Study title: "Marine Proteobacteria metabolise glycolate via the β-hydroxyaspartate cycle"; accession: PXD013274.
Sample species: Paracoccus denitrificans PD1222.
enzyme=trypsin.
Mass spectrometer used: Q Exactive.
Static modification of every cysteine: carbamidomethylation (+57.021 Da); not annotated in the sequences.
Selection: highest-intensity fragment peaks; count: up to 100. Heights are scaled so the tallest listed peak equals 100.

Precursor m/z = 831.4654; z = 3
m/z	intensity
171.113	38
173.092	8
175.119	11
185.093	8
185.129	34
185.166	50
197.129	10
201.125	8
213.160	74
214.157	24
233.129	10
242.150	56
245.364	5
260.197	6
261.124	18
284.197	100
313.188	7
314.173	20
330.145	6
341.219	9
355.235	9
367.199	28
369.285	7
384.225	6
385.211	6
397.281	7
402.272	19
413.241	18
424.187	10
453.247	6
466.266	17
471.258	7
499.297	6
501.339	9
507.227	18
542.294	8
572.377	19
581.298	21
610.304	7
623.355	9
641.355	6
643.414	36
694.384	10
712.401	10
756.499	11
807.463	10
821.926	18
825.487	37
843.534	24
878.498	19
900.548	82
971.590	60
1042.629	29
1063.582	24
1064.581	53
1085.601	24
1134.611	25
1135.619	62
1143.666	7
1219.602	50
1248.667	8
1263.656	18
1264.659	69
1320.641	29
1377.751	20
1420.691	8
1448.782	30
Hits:
- AVALNDKIPYYTTAAGSIAAVAAIK (prob. 0.99)
Intensity explained: 37%
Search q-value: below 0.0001
Protein: Carbamoyl phosphate synthase large chain (carB, A1B380)
Position in protein: 1072-1096
Observed mass: 2491.374 Da
What each peak is:
171.113 b2
214.157 a3
242.150 b3
260.197 y2
313.188 internal AAVA
355.235 b4
402.272 y4
413.241 b8²⁺
424.187 internal PYY
471.258 internal LNDK
501.339 y5
572.377 y6
643.414 y7
694.384 b7-H2O
712.401 b7
756.499 y8
825.487 b8
843.534 y9
900.548 y10
971.590 y11
1042.629 y12
1085.601 b10
1143.666 y13
1248.667 b11
Likely interfering peptide: VIAIEAGQAIIDVGYK (2+, m/z 830.47): b2 213.160, b3 284.197, y3 367.199, b4 397.281, y4 466.266, y5 581.298, y7 807.463, y8 878.498, y10 1063.582, y11 1134.611, y12 1263.656